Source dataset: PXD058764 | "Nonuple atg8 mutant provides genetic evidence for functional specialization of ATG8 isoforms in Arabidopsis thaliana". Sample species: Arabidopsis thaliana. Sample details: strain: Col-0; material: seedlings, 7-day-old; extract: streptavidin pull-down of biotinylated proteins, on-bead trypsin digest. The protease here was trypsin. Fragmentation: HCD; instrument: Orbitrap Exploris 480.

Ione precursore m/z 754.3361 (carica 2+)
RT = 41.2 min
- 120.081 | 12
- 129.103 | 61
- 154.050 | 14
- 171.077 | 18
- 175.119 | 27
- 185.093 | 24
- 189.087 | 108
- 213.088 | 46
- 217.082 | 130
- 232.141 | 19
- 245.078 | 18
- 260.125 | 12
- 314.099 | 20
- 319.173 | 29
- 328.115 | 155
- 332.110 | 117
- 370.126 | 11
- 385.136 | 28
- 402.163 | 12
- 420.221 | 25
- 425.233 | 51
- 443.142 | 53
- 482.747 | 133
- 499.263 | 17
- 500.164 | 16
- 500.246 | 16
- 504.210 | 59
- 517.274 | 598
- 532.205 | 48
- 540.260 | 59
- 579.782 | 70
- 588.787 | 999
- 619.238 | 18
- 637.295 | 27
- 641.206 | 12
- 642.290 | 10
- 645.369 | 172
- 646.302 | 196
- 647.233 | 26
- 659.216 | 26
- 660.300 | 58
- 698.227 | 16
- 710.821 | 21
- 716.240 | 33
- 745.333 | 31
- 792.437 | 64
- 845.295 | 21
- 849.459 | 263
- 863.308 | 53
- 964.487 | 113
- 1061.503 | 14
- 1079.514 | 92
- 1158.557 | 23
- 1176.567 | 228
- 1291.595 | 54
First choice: SEDPDDGFKPTSGR
Confidence: firm, 99%
Other contenders: none in contention
Chemical formula: C62H94N18O26
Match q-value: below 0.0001
Cleavage: one end was not made by the enzyme
Residues whose order the peaks leave open: none
Peak annotations: 588.787 y11^2+, 517.274 y5, 849.459 y8, 1176.567 y11, 646.302 y12^2+, 645.369 y6, 328.115 internal DPD, 482.747 y9^2+, 217.082 b2, 332.110 b3, 964.487 y9, 189.087 a2, 1079.514 y10, 579.782 y11-18^2+, 792.437 y7, 540.260 y10^2+, 660.300 internal PDDGFK, 1291.595 y12, 443.142 internal DPDD, 863.308 b8, 425.233 y8^2+, 532.205 internal PDDGF, 213.088 internal DP, 716.240 b7, 745.333 prec-18^2+, 319.173 y3, 385.136 internal PDDG, 175.119 y1, 637.295 y12-18^2+, 659.216 b6, 420.221 y4, 185.093 internal DP-28, 1158.557 y11-18, 845.295 b8-18, 710.821 y13^2+, 314.099 b3-18, 232.141 y2, 245.078 internal ED, 499.263 y5-18, 500.246 y5-17, 698.227 b7-18, 1061.503 y10-18, 641.206 b6-18, 120.081 immonium F